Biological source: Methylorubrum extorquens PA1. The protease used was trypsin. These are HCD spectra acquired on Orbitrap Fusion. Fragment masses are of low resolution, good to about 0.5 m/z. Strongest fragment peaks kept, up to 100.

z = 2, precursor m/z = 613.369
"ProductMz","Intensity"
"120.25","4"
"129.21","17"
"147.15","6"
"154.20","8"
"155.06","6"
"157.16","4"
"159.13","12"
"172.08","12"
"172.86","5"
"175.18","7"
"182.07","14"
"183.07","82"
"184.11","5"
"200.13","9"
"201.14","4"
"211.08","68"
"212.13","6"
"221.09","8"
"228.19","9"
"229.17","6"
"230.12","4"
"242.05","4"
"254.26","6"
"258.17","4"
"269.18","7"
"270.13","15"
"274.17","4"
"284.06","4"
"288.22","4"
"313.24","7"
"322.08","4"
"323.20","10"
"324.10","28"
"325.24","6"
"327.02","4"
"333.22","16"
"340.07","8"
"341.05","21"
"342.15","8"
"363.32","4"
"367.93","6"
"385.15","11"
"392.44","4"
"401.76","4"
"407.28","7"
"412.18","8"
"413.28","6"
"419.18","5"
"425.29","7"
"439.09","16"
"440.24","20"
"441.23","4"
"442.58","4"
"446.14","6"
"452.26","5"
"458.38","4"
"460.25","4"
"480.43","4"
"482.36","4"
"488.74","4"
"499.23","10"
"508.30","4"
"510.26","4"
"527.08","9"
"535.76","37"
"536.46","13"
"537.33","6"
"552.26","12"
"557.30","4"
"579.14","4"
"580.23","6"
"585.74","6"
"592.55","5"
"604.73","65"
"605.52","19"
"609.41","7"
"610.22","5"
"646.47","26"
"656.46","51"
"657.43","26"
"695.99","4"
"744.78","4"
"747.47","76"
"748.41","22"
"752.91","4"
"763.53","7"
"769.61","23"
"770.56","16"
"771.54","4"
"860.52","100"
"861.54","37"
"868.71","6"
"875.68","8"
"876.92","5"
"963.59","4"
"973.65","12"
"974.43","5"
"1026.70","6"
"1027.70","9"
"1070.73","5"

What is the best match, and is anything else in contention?
QASAVIPLLWK, probability 99%

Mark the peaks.
129.21 (y(1)-H2O+); 147.15 (y(1)+); 159.13 (immonium W); 172.08 (a(2)+); 182.07 (b(2)-H2O+); 183.07 (b(2)-NH3+); 200.13 (b(2)+); 269.18 (b(3)-H2O+); 270.13 (b(3)-NH3+); 333.22 (y(2)+); 340.07 (b(4)-H2O+); 341.05 (b(4)-NH3+); 440.24 (b(5)-NH3+); 441.23 (b(5)-NH3+ M+1); 552.26 (b(6)-H2O+); 604.73 (precursor-H2O++); 656.46 (y(5)+); 657.43 (y(5)+ M+1); 763.53 (b(8)-NH3+); 769.61 (y(6)+); 868.71 (y(7)+); 875.68 (b(9)-H2O+); 1026.70 (y(9)+)

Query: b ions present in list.
b2.

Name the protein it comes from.
NADH-quinone oxidoreductase subunit NuoE (nuoE, A0AAX3WI28), residues 38 to 48.